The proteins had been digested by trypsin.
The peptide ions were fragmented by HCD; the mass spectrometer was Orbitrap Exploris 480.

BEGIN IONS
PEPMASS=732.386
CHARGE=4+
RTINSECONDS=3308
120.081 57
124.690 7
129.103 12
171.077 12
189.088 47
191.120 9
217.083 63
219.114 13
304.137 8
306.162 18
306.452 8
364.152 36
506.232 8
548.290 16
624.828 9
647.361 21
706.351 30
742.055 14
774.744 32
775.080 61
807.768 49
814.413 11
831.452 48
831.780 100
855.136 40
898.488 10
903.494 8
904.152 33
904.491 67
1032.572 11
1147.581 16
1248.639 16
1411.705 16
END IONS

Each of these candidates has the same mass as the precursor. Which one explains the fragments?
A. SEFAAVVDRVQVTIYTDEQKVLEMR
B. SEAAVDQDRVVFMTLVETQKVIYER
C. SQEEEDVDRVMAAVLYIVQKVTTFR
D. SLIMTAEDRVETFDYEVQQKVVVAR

A

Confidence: 0.99
Peak identities: 120.081: imm F; 189.088: a2; 191.120: int FA-CO; 217.083: b2; 219.114: int FA; 306.162: y2; 364.152: b3; 506.232: b5; 548.290: y4; 624.828: y10++; 647.361: y5; 706.351: y11++; 774.744: y19+++; 775.080: y19+++ 13C; 807.768: y20+++; 831.452: b22+++; 831.780: b22+++ 13C; 855.136: y22+++; 903.494: y7; 904.152: y23+++; 904.491: y23+++ 13C; 1032.572: y8; 1147.581: y9; 1248.639: y10; 1411.705: y11